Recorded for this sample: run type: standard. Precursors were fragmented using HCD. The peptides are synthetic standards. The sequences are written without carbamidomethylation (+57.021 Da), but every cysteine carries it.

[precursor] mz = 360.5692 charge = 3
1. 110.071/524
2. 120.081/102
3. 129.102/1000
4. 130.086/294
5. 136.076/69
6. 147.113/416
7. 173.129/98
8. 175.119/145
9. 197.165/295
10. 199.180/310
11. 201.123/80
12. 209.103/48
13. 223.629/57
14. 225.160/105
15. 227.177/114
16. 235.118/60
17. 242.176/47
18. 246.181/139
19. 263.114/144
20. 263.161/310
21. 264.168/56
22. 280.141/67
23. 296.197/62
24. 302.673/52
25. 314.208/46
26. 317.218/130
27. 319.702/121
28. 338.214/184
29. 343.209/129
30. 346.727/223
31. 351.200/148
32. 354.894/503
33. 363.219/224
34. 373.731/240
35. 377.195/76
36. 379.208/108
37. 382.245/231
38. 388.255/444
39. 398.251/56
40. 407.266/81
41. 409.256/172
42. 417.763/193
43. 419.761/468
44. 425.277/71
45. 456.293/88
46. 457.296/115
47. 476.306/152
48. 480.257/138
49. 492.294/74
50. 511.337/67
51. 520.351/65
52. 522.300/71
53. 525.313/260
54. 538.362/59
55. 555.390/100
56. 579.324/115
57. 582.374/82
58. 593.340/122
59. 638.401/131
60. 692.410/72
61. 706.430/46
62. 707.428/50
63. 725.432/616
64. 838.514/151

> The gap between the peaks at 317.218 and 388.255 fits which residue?
The match is alanine (A): gap 71.037, residue mass 71.037.

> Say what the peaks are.
147.113 = y1, 246.181 = y2, 317.218 = y3, 388.255 = y4, 525.313 = y5, 263.161 = y5(2+), 638.401 = y6, 319.702 = y6(2+), 725.432 = y7, 363.219 = y7(2+), 838.514 = y8, 419.761 = y8(2+), 476.306 = y9(2+), 555.390 = b5, 346.727 = b6(2+), 382.245 = b7(2+), 417.763 = b8(2+), 129.102 = y1-H2O, 130.086 = y1-NH3, 225.160 = b2-NH3, 425.277 = b4-NH3, 538.362 = b5-NH3, 338.214 = b6-NH3(2+), 373.731 = b7-NH3(2+), 354.894 = p-NH3(3+), 173.129 = int(LS-CO), 199.180 = int(IL-CO), 201.123 = int(LS), 209.103 = int(HA), 227.177 = int(IL), 280.141 = int(HAA), 296.197 = int(ILS-H2O), 314.208 = int(ILS), 379.208 = int(HAAV), 110.071 = Imm-H

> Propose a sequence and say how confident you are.
KILSLHAAVK (confidence 0.99)

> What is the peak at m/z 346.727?
m/z: 346.727 | Ion: b6(2+) | Description: the first 6 residues (KILSLH), charge 2+

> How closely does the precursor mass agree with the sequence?
The m/z calculates to 360.5694, so the error is -0.5 ppm.